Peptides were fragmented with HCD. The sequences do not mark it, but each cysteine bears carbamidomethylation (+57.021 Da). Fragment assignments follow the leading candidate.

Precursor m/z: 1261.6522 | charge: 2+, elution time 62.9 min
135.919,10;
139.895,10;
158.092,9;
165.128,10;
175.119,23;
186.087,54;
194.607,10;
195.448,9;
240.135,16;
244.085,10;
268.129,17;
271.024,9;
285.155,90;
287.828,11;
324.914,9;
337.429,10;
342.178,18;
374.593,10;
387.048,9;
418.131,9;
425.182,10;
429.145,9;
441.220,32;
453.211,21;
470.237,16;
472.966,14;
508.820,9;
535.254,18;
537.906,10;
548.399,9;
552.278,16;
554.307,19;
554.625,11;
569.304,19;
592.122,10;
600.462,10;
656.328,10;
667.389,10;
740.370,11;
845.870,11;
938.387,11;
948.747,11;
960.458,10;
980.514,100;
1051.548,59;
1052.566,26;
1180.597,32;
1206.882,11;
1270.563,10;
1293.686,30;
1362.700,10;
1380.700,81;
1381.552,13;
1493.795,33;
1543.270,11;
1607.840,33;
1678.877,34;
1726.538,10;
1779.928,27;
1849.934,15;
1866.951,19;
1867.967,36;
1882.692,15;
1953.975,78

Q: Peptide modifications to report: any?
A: None to report.

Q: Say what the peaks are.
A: 158.092 (a2) | 175.119 (y1) | 186.087 (b2) | 268.129 (b3-NH3) | 285.155 (b3) | 342.178 (b4) | 441.220 (y3) | 453.211 (b5-NH3) | 470.237 (b5) | 552.278 (b6-NH3) | 554.307 (y4) | 569.304 (b6) | 656.328 (b7) | 667.389 (y5) | 980.514 (y8) | 1051.548 (y9) | 1180.597 (y10) | 1293.686 (y11) | 1362.700 (y12-H2O) | 1380.700 (y12) | 1493.795 (y13) | 1607.840 (y14) | 1678.877 (y15) | 1779.928 (y16) | 1849.934 (y17-NH3) | 1866.951 (y17) | 1867.967 (y17+i) | 1953.975 (y18)

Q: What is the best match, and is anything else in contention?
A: NAVGQVSSTANLSLEAPESILHER
Probability correct: 99%
Lower-ranked matches: none in contention

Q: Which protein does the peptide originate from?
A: Titin (TTN, Q8WZ42), residues 3420 to 3443.